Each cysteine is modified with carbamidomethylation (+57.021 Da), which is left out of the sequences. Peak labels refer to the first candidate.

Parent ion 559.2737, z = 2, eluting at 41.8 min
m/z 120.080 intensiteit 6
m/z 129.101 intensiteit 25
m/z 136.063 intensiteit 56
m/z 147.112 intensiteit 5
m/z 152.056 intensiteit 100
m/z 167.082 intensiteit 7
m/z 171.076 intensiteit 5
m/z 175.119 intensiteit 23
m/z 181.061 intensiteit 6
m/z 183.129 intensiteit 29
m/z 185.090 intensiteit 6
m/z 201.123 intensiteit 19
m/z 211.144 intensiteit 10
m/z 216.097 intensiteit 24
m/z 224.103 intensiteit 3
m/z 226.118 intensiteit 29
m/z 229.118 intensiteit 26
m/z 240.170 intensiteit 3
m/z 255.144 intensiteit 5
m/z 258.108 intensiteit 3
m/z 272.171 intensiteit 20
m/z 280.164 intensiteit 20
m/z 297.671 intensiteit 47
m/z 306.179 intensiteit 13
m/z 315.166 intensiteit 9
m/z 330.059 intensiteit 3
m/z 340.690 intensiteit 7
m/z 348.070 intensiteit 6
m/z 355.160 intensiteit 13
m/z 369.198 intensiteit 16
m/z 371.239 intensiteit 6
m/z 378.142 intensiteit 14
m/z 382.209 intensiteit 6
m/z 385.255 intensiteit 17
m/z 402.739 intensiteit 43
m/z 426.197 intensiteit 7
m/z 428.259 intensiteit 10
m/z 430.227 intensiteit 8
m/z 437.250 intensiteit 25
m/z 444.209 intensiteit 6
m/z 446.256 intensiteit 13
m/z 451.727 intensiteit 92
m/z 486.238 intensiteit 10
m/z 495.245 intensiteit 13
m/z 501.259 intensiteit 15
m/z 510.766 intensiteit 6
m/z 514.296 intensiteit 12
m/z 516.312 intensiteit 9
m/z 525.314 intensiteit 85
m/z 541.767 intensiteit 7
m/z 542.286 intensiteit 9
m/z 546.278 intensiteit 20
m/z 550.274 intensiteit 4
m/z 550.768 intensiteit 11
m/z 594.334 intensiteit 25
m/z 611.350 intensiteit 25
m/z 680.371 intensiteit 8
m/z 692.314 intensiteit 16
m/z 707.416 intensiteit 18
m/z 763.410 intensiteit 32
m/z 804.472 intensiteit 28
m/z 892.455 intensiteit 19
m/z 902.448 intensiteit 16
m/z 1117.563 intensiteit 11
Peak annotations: 175.119 y1 | 255.144 y2-NH3 | 272.171 y2 | 297.671 b6-H3PO4(2+) | 525.314 y5 | 550.274 precursor-H2O(2+) | 550.768 precursor-NH3(2+) | 594.334 b6-H3PO4 | 692.314 b6
Top candidate: KS[+79.9663]EPAVGPPR
Match confidence: probable, 90%
Other candidates: none in contention
Molecular formula: C45H77N14O17P | Calculated monoisotopic mass: 1116.5329 Da | Matched intensity: 20% | From protein: Sorbin and SH3 domain-containing protein 2 (SORBS2, O94875) | Species: Homo sapiens | Residues the ladder does not order: K1-A5, G7-P8

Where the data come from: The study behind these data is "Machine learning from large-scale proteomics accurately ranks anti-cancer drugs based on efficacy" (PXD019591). This sample is of Homo sapiens origin. Enzyme used for proteolysis: trypsin. The instrument in this experiment was Q Exactive Plus.